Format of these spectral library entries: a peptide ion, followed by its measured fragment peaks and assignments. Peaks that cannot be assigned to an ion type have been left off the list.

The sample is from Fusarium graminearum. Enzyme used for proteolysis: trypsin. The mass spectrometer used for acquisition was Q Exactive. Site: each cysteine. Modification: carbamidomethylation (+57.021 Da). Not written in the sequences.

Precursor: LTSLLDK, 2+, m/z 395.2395
74.061, 3 Imm-T
84.082, 5 Imm-K-NH3
86.097, 100 Imm-L/I
129.103, 7 y1-H2O
130.087, 5 y1-NH3
147.113, 10 y1
173.129, 6 SL-CO internal
187.145, 18 a2
189.087, 1 TS internal
197.129, 3 b2-H2O
201.124, 8 SL internal
215.140, 7 b2
229.118, 1 LD internal
244.130, 2 y2-H2O
262.140, 18 y2
284.161, 6 b3-H2O
302.172, 4 b3
314.208, 1 SLL internal
342.203, 1 LLD internal
375.225, 12 y3
429.235, 1 SLLD internal
488.309, 3 y4
575.342, 11 y5
676.389, 7 y6
Posterior probability: 0.99

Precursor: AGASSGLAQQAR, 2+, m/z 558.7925
84.045, 8 Imm-Q-NH3
86.097, 21 Imm-L/I
101.072, 11 a2
129.066, 65 b2
131.081, 7 AS-CO internal
159.077, 8 AS internal
175.119, 24 y1
198.088, 11 GAS-H2O internal
200.104, 29 b3
214.083, 6 SSG-H2O internal
216.099, 13 GAS internal
232.094, 5 SSG internal
246.158, 10 y2
269.126, 11 b4-H2O
374.169, 5 b5
374.216, 18 y3
485.246, 5 y4-NH3
502.274, 27 y4
556.286, 7 y5-NH3
573.312, 100 y5
686.401, 31 y6
726.398, 6 y7-NH3
743.420, 89 y7
830.450, 64 y8
917.484, 47 y9
Posterior probability: 0.99

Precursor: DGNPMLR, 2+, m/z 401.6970
70.066, 45 Imm-P
86.097, 60 Imm-L/I
87.056, 75 Imm-N
88.040, 35 a1
112.088, 4 Imm-R-NH3
145.061, 16 a2
155.045, 3 b2-H2O
158.093, 4 y1-NH3
172.072, 8 GN internal
173.056, 25 b2
175.120, 36 y1
201.106, 6 PM-CO internal
229.101, 7 PM internal
258.652, 43 y4²⁺
269.090, 6 b3-H2O
271.177, 6 y2-NH3
287.099, 6 b3
288.204, 18 y2
342.184, 3 PML internal
419.245, 18 y3
498.287, 2 y4-H2O
499.272, 7 y4-NH3
516.298, 100 y4
630.343, 4 y5
Posterior probability: 0.99